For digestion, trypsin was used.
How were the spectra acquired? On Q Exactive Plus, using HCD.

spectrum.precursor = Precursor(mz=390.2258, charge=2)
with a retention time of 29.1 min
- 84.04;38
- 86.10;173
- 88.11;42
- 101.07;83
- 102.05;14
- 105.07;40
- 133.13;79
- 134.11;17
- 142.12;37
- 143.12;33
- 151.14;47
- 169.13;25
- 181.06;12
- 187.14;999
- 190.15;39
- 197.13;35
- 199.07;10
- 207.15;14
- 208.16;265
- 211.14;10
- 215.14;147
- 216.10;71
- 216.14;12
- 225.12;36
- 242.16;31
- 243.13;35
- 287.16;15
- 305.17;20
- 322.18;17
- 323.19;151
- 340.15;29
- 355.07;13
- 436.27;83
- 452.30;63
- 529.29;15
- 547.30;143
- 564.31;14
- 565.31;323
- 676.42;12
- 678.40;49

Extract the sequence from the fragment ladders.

The 2+ precursor at m/z 390.2258 corresponds to a neutral mass of 778.437 Da.

y series | from C-terminus | start H2O + H+ (19.018):
y1 151.14: +132.12 = K(+4.03)
y2 208.16: +57.02 = G
y3 323.19: +115.03 = D
y4 436.27: +113.08 = L/I
y5 565.31: +129.04 = E
y6 678.40: +113.09 = L/I
Step from the final y ion to the whole peptide (MH+): 101.04 = T

The match is the peptide TIELDGK(+4). Its calculated mass is 778.437 Da. The ladders do not distinguish L from I.

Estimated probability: 99%
Peaks accounted for: [(84.04, "E-H2O immonium"), (86.10, "L/I immonium"), (102.05, "E immonium"), (133.13, "y1-H2O"), (134.11, "y1-NH3"), (151.14, "y1"), (187.14, "a2"), (190.15, "y2-H2O"), (197.13, "b2-H2O"), (208.16, "y2"), (215.14, "b2"), (225.12, "int IE-H2O"), (243.13, "int IE"), (305.17, "y3-H2O"), (323.19, "y3"), (436.27, "y4"), (547.30, "y5-H2O"), (565.31, "y5"), (678.40, "y6")]